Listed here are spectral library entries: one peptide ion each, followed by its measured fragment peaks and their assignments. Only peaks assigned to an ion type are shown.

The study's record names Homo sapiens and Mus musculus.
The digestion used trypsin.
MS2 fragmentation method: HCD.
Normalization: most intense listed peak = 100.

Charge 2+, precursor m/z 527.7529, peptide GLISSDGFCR
pico 120.081 intens. 19 <imm(F)>, pico 143.118 intens. 32 <a2>
pico 171.113 intens. 18 <b2>, pico 175.119 intens. 12 <y1>
pico 482.217 intens. 22 <y4>, pico 597.246 intens. 9 <y5>
pico 684.277 intens. 27 <y6>, pico 771.309 intens. 100 <y7>
pico 884.397 intens. 28 <y8>
Chance of being right: 0.99

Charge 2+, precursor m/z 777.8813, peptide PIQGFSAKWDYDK
pico 120.080 intens. 13 <imm(F)>, pico 129.102 intens. 34 <y1-H2O>
pico 130.086 intens. 10 <y1-NH3>, pico 147.113 intens. 25 <y1>
pico 183.149 intens. 100 <a2>, pico 211.145 intens. 38 <b2>
pico 262.141 intens. 11 <y2>, pico 339.205 intens. 16 <b3>
pico 540.227 intens. 12 <y4>, pico 663.811 intens. 16 <y11-H2O^2+>
pico 664.304 intens. 35 <y11-NH3^2+>, pico 672.818 intens. 27 <y11^2+>
pico 726.308 intens. 15 <y5>, pico 729.352 intens. 27 <y12^2+>
pico 768.888 intens. 17 <prec-H2O^2+>, pico 854.408 intens. 24 <y6>
pico 925.432 intens. 18 <y7>, pico 1012.467 intens. 29 <y8>
pico 1216.562 intens. 64 <y10>, pico 1326.611 intens. 12 <y11-H2O>
pico 1327.605 intens. 50 <y11-NH3>, pico 1344.622 intens. 29 <y11>
Chance of being right: 0.99